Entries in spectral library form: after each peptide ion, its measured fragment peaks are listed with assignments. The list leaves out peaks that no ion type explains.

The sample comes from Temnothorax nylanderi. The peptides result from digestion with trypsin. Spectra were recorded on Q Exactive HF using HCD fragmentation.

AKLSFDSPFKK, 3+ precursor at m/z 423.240
147.113 999 y1
183.113 338 b2-17
200.140 505 b2
260.170 619 y4^2+
275.209 538 y2
303.685 365 y5^2+
478.254 343 y8^2+
519.329 907 y4
606.358 586 y5
721.397 655 y6
868.464 336 y7
955.492 512 y8
Confidence in the match: almost certain

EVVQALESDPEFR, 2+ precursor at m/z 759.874
175.120 154 y1
201.123 396 a2
211.109 140 b2-18
229.119 429 b2
299.171 109 internal VQA
310.177 127 b3-18
322.189 164 y2
548.283 999 y4
587.761 155 y10-17^2+
663.311 98 y5
750.345 243 y6
879.370 355 y7
992.469 409 y8
1063.504 426 y9
1174.546 109 y10-17
1191.560 228 y10
Confidence in the match: almost certain

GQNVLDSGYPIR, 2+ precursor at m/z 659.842
169.061 296 b2-17
175.119 370 y1
186.088 695 b2
283.104 168 b3-17
300.132 401 b3
368.232 119 y3-17
385.257 217 y3
399.198 130 b4
605.347 93 y5
692.374 713 y6
807.403 856 y7
920.485 999 y8
1019.548 259 y9
1133.608 393 y10
Confidence in the match: almost certain

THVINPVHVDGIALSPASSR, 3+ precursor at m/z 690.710
175.120 178 y1
239.114 999 b2
311.172 91 internal NPV
338.183 428 b3
449.749 137 b8^2+
451.267 97 b4
517.275 209 y5
556.800 86 b10^2+
565.307 216 b5
585.308 89 b11^2+
604.306 223 y6
655.359 110 y13^2+
717.393 305 y7
753.413 84 y15^2+
753.910 105 y15^2+ isotope
761.430 170 b7
788.420 409 y8
866.980 169 y17^2+
916.513 96 y18^2+
917.006 141 y18^2+ isotope
958.530 374 y10
1073.570 669 y11
1172.631 307 y12
1309.688 204 y13
Confidence in the match: almost certain